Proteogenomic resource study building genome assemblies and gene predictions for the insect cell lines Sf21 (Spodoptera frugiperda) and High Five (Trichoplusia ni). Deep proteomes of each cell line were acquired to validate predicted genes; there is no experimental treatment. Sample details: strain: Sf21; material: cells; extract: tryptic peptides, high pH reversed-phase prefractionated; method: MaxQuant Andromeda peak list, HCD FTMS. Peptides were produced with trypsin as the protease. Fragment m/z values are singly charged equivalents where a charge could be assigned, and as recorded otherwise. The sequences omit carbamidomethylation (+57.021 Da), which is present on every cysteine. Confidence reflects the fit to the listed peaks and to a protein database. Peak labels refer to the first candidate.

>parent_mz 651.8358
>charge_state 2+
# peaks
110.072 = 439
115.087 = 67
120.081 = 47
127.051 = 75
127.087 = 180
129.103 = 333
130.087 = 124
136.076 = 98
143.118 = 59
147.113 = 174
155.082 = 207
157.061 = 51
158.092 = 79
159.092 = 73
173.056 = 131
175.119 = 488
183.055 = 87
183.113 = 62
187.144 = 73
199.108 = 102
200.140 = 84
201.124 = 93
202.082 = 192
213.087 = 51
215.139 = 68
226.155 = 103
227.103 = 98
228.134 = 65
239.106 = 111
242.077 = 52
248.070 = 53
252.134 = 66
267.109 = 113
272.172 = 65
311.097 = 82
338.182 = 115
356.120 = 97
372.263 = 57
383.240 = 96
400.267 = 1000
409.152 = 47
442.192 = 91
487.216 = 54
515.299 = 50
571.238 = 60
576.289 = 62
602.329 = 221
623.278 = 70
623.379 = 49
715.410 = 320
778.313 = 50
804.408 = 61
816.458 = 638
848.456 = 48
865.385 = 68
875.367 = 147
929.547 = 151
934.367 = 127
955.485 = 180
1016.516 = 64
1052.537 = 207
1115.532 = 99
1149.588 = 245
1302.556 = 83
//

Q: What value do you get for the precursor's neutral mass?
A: Take the m/z, subtract 1.00728, multiply what remains by 2, and you get 1301.657 Da.

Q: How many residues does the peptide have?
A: Residues: 12.

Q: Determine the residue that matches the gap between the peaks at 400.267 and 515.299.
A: It works out to 115.032, which fits aspartate (D) (residue mass 115.027).

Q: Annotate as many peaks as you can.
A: 175.119 y1, 400.267 y3, 515.299 y4, 602.329 y5, 715.410 y6, 816.458 y7, 929.547 y8, 173.056 b2, 487.216 b5, 158.092 y1-NH3, 383.240 y3-NH3, 242.077 b3-H2O, 356.120 b4-H2O, 571.238 b6-NH3

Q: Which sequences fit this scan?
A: GDSNLTLSDPKR
Certainty: 0.99

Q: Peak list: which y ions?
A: y1, y3, y4, y5, y6, y7 and y8.

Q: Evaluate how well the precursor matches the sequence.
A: The m/z should be 651.8360 in theory, so the error is -0.4 ppm.

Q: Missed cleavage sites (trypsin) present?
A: 1 altogether: after K11.

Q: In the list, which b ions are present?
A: b2 and b5.